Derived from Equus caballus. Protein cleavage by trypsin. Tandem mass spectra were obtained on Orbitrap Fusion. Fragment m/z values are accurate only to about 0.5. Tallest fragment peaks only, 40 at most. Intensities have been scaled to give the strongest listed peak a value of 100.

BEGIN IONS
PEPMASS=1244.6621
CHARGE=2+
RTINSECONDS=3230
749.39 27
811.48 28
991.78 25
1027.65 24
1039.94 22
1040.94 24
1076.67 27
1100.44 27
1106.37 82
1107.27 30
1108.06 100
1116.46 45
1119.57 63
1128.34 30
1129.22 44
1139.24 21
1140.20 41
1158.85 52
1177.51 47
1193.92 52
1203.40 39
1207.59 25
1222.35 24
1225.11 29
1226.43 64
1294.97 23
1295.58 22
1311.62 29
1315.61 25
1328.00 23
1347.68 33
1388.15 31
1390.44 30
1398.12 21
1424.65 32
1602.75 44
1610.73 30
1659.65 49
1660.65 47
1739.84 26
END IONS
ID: ATTPVIM(ox)VGPGTGIAPFIGFIQER - fairly confident
Molecular formula: C114H182N28O32S
Error: -4.0 ppm
Bonds covered: 8 of 23
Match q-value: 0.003
Neutral mass: 2487.310 Da
Peak assignments:
mz,ion
749.39,y6
1106.37,y9
1177.51,y10
1347.68,y12
1602.75,y15
1659.65,y16
1108.06,y21++
1158.85,y22++
1311.62,b14
1739.84,b18
811.48,b8-H2O
1107.27,y9 isotope
1660.65,y16 isotope